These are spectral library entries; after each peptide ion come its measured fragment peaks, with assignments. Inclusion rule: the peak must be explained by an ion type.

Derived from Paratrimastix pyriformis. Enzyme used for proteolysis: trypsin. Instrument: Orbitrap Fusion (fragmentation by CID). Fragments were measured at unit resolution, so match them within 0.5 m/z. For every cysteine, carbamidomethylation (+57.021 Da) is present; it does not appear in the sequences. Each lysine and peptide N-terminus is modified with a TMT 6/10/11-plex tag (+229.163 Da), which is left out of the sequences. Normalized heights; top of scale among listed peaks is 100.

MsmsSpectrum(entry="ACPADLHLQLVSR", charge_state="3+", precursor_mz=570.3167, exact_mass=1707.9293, mz_values=[262.17, 426.84, 461.22, 474.47, 483.46, 488.86, 497.84, 554.33, 564.30, 602.37, 603.55, 618.41, 674.90, 715.58, 724.44, 744.45, 759.09, 852.64, 857.59], intensity_values=[3, 25, 7, 19, 100, 3, 37, 14, 8, 34, 2, 12, 8, 55, 4, 87, 2, 8, 30], ion=["y(2)", "y(7) 2+", "b(2)", "y(4)", "y(8) 2+", "b(7)-H2O 2+", "b(7) 2+", "b(8) 2+", "prec-H2O 3+", "y(5)", "y(5) M+1", "b(9) 2+", "b(10) 2+", "y(6)", "b(11) 2+", "b(5)", "b(12)-H2O 2+", "y(7)", "b(6)"])
Conf.: 99%

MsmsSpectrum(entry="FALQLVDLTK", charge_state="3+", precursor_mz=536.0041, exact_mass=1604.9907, mz_values=[376.28, 401.89, 450.45, 451.38, 477.29, 508.87, 529.93, 561.46, 565.37, 590.37, 591.32, 687.42, 689.34, 690.40, 705.59, 802.45, 803.58, 901.38, 902.45, 1016.84], intensity_values=[100, 46, 7, 93, 77, 41, 66, 8, 80, 15, 4, 16, 24, 4, 43, 24, 6, 5, 2, 25], ion=["y(1)", "b(5) 2+", "y(6)-H2O 2+", "b(6) 2+", "y(2)", "b(7) 2+", "prec-H2O 3+", "b(3)", "b(8) 2+", "y(3)", "y(3) M+1", "y(4)-H2O", "b(4)", "b(4) M+1", "y(4)", "b(5)", "b(5) M+1", "b(6)", "b(6) M+1", "b(7)"])
Conf.: 99%